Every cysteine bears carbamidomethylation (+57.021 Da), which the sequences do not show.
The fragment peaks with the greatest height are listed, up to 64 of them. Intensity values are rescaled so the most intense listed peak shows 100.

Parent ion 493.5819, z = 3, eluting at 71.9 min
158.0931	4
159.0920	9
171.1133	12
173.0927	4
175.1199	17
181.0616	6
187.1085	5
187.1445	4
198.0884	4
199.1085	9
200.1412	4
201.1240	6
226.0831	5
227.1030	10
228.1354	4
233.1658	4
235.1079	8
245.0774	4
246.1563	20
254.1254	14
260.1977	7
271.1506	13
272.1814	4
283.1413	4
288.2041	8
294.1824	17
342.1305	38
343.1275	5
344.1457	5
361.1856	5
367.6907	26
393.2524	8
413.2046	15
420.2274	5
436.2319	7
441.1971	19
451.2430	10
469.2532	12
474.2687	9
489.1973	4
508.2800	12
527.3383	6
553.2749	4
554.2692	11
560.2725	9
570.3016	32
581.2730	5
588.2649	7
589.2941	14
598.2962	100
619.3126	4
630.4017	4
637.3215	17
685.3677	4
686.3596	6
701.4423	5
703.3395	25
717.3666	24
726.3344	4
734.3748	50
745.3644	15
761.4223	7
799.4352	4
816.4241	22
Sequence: NRPTEFPEDVFK
Match confidence: almost certain, 99%
Molecular formula: C67H99N17O21; Theoretical neutral mass: 1477.7201 Da; Mass error: +2.5 ppm; Bonds covered: 8 of 11; Precursor neutral mass: 1477.724 Da; Residues the ladder does not order: N1-R2, P3-T4, F11-K12
Fragment ions:
171.1133: int. PT-CO
199.1085: int. PT
227.1030: int. PE
245.0774: int. ED
254.1254: b2-NH3
271.1506: b2
294.1824: y2
342.1305: int. PED
344.1457: int. EDV
367.6907: y6++
393.2524: y3
441.1971: int. PEDV
451.2430: b4-H2O
469.2532: b4
489.1973: int. FPED
508.2800: y4
570.3016: a5
581.2730: b5-NH3
588.2649: int. PEDVF
598.2962: b5
619.3126: y5-H2O
637.3215: y5
717.3666: a6
734.3748: y6
745.3644: b6

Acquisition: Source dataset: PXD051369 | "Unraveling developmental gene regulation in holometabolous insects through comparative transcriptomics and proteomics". The sample derives from Bombyx mori. Sample conditions: material: whole animal; time: pupa, day 3 post-pupation; stage: pupa. Proteolysis: trypsin. Mass spectrometer: Orbitrap Exploris 480. Fragmentation method: HCD.